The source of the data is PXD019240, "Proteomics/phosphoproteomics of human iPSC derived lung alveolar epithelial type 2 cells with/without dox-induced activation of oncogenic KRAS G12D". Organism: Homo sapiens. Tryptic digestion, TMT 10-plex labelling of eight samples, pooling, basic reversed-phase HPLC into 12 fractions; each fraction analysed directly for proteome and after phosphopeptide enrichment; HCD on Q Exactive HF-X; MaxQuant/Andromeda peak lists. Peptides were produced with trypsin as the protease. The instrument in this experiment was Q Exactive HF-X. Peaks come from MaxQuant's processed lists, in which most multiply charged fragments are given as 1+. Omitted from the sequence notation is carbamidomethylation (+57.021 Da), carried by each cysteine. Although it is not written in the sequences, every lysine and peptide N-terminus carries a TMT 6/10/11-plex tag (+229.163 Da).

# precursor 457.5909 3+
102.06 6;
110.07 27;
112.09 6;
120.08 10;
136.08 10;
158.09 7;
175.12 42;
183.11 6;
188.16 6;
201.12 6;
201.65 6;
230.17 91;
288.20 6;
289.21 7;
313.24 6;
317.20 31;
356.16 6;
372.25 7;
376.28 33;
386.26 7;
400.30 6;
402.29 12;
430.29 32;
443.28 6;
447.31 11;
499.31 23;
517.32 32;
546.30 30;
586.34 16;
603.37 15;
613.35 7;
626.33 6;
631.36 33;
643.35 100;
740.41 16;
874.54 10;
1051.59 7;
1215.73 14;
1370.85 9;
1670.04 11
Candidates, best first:
  SISNPPGSNLR [0.99]
Mods: only the fixed ones | Mass error: -0.6 ppm | Cleavages seen: 8 of 10 | Protein match: Serine/threonine-protein kinase WNK1 (WNK1, Q9H4A3) | Measured neutral mass: 1369.751 Da | Order not shown by the fragments: G7-N9
Fragment ions:
643.35: y6+
230.17: cleaved tag
175.12: y1+
631.36: b4+
430.29: b2+
517.32: b3+
317.20: b1+
546.30: y5+
499.31: b3-H2O+
740.41: y7+
603.37: a4+
402.29: a2+
158.09: y1-NH3+
289.21: a1+
613.35: b4-H2O+
288.20: y2+
356.16: internal PGSN
183.11: internal IS-H2O
626.33: y6-NH3+
201.12: internal IS
112.09: Imm-R-NH3